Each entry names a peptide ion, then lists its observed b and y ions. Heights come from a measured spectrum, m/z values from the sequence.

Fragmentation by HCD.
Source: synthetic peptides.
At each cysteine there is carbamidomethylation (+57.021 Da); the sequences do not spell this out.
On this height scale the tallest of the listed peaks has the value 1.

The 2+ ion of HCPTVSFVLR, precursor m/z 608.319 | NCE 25
175.12 (0.033)[y1] 288.20 (0.014)[y2] 298.10 (0.793)[b2] 395.15 (0.002)[b3] 411.25 (0.002)[y7^2+]
459.77 (0.015)[y8^2+] 464.72 (0.003)[b8^2+] 496.20 (0.003)[b4] 534.34 (0.007)[y4] 539.79 (0.256)[y9^2+]
595.27 (0.007)[b5] 621.37 (0.040)[y5] 720.44 (0.013)[y6] 821.49 (0.018)[y7] 829.37 (0.006)[b7]
918.54 (1.000)[y8] 928.43 (0.007)[b8] 1041.52 (0.009)[b9] 1078.57 (0.113)[y9]

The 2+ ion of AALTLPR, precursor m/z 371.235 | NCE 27
143.08 (0.227)[b2] 175.12 (0.049)[y1] 243.66 (0.007)[y4^2+] 256.17 (0.042)[b3] 272.17 (0.160)[y2]
300.20 (0.062)[y5^2+] 357.21 (0.022)[b4] 385.26 (0.300)[y3] 470.30 (0.001)[b5] 486.30 (1.000)[y4]
599.39 (0.633)[y5] 670.42 (0.081)[y6]

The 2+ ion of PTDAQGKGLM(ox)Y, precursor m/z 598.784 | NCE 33
182.08 (0.224)[y1] 199.11 (0.793)[b2] 314.13 (1.000)[b3] 329.12 (0.541)[y2] 378.19 (0.065)[b8^2+]
385.17 (0.467)[b4] 434.73 (0.050)[b9^2+] 442.20 (0.043)[y3] 499.22 (0.092)[y4] 499.73 (0.038)[y9^2+]
508.25 (0.092)[b10^2+] 513.23 (0.342)[b5] 570.25 (0.056)[b6] 627.32 (0.245)[y5] 684.34 (0.897)[y6]
698.35 (0.130)[b7] 755.37 (0.162)[b8] 812.40 (0.215)[y7] 868.45 (0.226)[b9] 883.43 (0.410)[y8]
998.46 (0.655)[y9] 1015.49 (0.032)[b10] 1099.51 (0.544)[y10]

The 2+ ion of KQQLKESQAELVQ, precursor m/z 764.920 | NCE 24
147.08 (0.151)[y1] 246.14 (0.152)[y2] 257.16 (0.015)[b2] 359.23 (0.043)[y3] 385.22 (0.026)[b3]
485.77 (0.006)[b8^2+] 488.27 (0.019)[y4] 498.30 (0.069)[b4] 521.29 (0.017)[b9^2+] 559.31 (0.011)[y5]
585.81 (0.125)[b10^2+] 626.40 (0.044)[b5] 642.35 (0.529)[b11^2+] 687.37 (0.007)[y6] 691.89 (1.000)[b12^2+]
700.87 (0.029)[y12^2+] 755.44 (0.035)[b6] 774.40 (0.014)[y7] 842.47 (0.015)[b7] 903.44 (0.006)[y8]
970.53 (0.026)[b8] 1031.54 (0.014)[y9] 1041.57 (0.028)[b9] 1144.62 (0.011)[y10] 1170.61 (0.060)[b10]
1272.68 (0.015)[y11] 1283.70 (0.067)[b11] 1382.76 (0.043)[b12] 1400.74 (0.006)[y12]